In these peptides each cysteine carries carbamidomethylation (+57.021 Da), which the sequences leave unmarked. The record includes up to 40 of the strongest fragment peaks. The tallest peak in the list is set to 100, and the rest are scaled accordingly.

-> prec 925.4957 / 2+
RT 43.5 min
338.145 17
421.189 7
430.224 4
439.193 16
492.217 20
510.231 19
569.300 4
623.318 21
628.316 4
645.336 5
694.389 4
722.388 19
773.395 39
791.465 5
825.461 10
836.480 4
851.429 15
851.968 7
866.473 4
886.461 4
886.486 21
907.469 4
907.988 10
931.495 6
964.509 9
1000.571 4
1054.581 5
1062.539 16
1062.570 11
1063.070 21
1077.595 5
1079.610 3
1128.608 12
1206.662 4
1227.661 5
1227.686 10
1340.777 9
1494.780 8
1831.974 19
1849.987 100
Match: EAHTALVEILGAPMLER, confident
Bond coverage: 10 of 16
Stretches of unproven order: E1-A2, G11-A12, P13-R17
Interpreted peaks: 645.34: y5, 773.40: y7, 886.49: y8, 1128.61: y10, 1227.69: y11, 1340.78: y12, 825.46: y15++, 338.15: b3, 439.19: b4, 510.23: b5, 623.32: b6, 722.39: b7, 851.43: b8, 964.51: b9, 1077.60: b10, 628.32: y5-NH3, 851.97: y16-H2O++, 421.19: b4-H2O, 492.22: b5-H2O, 694.39: a7, 1849.99: p

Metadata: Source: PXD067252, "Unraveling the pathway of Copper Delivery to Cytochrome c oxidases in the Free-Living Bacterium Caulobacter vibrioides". Source species: Caulobacter vibrioides NA1000. The sample: strain: NA1000; material: whole cells. Enzyme: trypsin. The spectra were recorded on timsTOF Pro.